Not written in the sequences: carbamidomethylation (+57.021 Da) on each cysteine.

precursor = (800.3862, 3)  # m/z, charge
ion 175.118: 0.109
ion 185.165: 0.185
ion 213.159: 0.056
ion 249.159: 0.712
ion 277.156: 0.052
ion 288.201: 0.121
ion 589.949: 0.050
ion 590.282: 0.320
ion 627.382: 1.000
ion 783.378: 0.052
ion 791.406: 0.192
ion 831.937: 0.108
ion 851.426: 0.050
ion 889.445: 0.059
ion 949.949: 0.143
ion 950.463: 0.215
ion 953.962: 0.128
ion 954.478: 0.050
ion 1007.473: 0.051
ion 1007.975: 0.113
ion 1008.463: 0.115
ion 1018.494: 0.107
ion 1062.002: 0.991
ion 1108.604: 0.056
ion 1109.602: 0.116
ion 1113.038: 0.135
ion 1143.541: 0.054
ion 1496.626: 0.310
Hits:
- LYSEEDFNSRPAFTDPEILR [90%]
Mods: none
Elemental formula: C107H159N27O36
Theoretical neutral mass: 2398.1441 Da
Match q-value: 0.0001
Species: Pseudomonas putida
Peak assignments:
| m/z | ion |
|---|---|
| 175.118 | y1 |
| 249.159 | a2 |
| 277.156 | b2 |
| 288.201 | y2 |
| 627.382 | y5 |
| 831.937 | y14++ |
| 889.445 | y15++ |
| 953.962 | y16++ |
| 1018.494 | y17++ |
| 1062.002 | y18++ |
| 1113.038 | b19++ |
| 1143.541 | y19++ |

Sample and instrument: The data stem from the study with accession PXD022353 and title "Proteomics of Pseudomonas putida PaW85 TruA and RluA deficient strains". The sample was prepared from Pseudomonas putida KT2440. The sample was digested using trypsin. Spectrometer: LTQ Orbitrap XL.